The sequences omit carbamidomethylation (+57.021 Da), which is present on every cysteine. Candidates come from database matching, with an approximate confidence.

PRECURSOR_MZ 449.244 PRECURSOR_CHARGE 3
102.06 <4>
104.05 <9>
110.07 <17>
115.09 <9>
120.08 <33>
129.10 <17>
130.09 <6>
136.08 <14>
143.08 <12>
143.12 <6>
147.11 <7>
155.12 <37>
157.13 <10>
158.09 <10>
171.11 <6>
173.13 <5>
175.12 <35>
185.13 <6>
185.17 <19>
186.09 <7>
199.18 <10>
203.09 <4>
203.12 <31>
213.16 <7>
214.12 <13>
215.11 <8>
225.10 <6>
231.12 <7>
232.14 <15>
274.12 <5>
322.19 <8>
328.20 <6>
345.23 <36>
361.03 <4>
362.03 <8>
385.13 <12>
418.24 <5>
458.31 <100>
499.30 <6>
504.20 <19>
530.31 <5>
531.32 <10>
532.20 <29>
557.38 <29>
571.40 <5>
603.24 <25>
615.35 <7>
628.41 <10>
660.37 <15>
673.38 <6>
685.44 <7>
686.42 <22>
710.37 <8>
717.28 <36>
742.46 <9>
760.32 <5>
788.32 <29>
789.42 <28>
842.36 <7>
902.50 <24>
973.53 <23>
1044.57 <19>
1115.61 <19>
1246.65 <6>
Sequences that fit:
  VMAAALEELKDR (prob. 0.99)
Modifications: none
Share of listed intensity explained: 25%
Residues whose order the peaks leave open: L6-E7, K10-D11
Matched peaks:
102.06 <4> [E immonium]
104.05 <9> [M immonium]
110.07 <17> [?]
115.09 <9> [?]
120.08 <33> [?]
129.10 <17> [?]
130.09 <6> [?]
136.08 <14> [?]
143.08 <12> [?]
143.12 <6> [?]
147.11 <7> [?]
155.12 <37> [?]
157.13 <10> [?]
158.09 <10> [y1-17]
171.11 <6> [?]
173.13 <5> [?]
175.12 <35> [y1]
185.13 <6> [?]
185.17 <19> [?]
186.09 <7> [?]
199.18 <10> [?]
203.09 <4> [?]
203.12 <31> [a2]
213.16 <7> [?]
214.12 <13> [AAA internal]
215.11 <8> [?]
225.10 <6> [?]
231.12 <7> [b2]
232.14 <15> [?]
274.12 <5> [MAA internal]
322.19 <8> [?]
328.20 <6> [?]
345.23 <36> [?]
361.03 <4> [?]
362.03 <8> [?]
385.13 <12> [?]
418.24 <5> [y3]
458.31 <100> [?]
499.30 <6> [?]
504.20 <19> [?]
530.31 <5> [?]
531.32 <10> [y4]
532.20 <29> [?]
557.38 <29> [?]
571.40 <5> [?]
603.24 <25> [?]
615.35 <7> [?]
628.41 <10> [?]
660.37 <15> [y5]
673.38 <6> [?]
685.44 <7> [?]
686.42 <22> [?]
710.37 <8> [?]
717.28 <36> [?]
742.46 <9> [?]
760.32 <5> [?]
788.32 <29> [?]
789.42 <28> [?]
842.36 <7> [?]
902.50 <24> [y7]
973.53 <23> [y8]
1044.57 <19> [y9]
1115.61 <19> [y10]
1246.65 <6> [y11]

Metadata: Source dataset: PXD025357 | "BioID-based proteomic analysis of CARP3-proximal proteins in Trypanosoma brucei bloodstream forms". Source species: Trypanosoma brucei. The study asks which proteins lie close to the flagellar tip protein CARP3, which is needed for social motility and tsetse fly salivary gland colonization in Trypanosoma brucei. Experimental condition: material: cells; time: bloodstream form. The digest was prepared with trypsin. The data come from Q Exactive. Note that fragments of known charge are reported as if singly charged.